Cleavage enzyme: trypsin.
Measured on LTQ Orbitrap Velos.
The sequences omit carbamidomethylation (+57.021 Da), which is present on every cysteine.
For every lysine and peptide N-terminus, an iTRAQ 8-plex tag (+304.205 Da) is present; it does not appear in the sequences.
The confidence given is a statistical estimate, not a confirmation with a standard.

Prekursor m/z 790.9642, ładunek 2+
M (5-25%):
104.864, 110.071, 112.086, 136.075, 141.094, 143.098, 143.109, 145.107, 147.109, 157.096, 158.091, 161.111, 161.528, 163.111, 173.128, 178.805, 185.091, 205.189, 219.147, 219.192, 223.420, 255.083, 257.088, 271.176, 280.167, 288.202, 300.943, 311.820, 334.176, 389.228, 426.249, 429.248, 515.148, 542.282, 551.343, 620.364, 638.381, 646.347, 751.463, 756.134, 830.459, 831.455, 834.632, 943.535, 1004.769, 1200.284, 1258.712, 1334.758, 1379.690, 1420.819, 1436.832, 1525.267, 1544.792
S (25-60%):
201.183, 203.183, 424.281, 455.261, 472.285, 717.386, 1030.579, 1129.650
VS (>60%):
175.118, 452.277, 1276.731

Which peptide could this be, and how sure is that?
FVSLIASSPSIR 99%

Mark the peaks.
175.12	y1
452.28	b1
1030.58	y10
455.26	y4-NH3
1129.65	y11
717.39	y7
472.29	y4
424.28	a1
751.46	b4
620.36	b3-H2O
638.38	b3
943.54	y9
185.09	internal SP
551.34	b2
271.18	y2-NH3
157.10	internal SP-CO
831.46	y8 M+1
830.46	y8
158.09	y1-NH3
542.28	y5-NH3
646.35	y6
288.20	y2
112.09	imm. R-NH3

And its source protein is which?
ATP synthase gamma chain, chloroplastic (ATPC, Q41075), residues 231 to 242.

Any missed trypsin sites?
There are none.